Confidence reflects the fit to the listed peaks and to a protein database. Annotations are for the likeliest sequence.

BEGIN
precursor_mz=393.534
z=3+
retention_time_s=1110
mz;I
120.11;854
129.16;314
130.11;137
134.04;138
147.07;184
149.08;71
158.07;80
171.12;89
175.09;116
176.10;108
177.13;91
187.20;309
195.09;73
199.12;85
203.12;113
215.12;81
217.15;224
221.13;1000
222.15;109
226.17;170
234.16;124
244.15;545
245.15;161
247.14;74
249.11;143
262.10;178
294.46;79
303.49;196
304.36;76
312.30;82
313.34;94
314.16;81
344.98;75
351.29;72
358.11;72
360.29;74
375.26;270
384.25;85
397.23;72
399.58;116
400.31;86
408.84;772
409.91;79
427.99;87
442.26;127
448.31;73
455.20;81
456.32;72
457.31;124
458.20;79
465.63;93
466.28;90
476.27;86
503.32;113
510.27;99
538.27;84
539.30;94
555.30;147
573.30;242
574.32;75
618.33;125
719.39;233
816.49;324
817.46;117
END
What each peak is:
147.07: y1+ +K
244.15: y2+ +P
375.26: y3+ +M
503.32: y4+ +K
618.33: y5+ +D
719.39: y6+ +T
360.29: y6++
816.49: y7+ +P
408.84: y7++
539.30: y9++ +FN
249.11: b2+ +TF
129.16: y1-H2O+
226.17: y2-H2O+
358.11: y3-NH3+
351.29: y6-H2O++
442.26: b4-H2O+
221.13: a2+
120.11: imm. F
817.46: y7+ isotope
Shortlist:
1) TFNPTDKMPK [very high, 99%]
Modified residues: none
Molecular formula: C52H83N13O16S
Share of listed intensity explained: 53%
Backbone bonds with an ion: 9 of 9
Source protein: Elongation factor P (efp, B8I3C7)
Position in protein: 53-62

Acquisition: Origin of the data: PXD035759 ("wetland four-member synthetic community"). The sample: organism: Ruminiclostridium cellulolyticum + Desulfovibrio vulgaris + Methanospirillum hungatei + Methanosaeta concilii; strain: H10 + Hildenborough + JF-1 + GP6; material: cells (quad-culture cell pellet); medium: modified VM medium with 10 g/L cellulose. Protease for the digest: trypsin. Acquisition: HCD on LTQ Orbitrap Elite. Expect fragment mass errors of up to 0.5 m/z.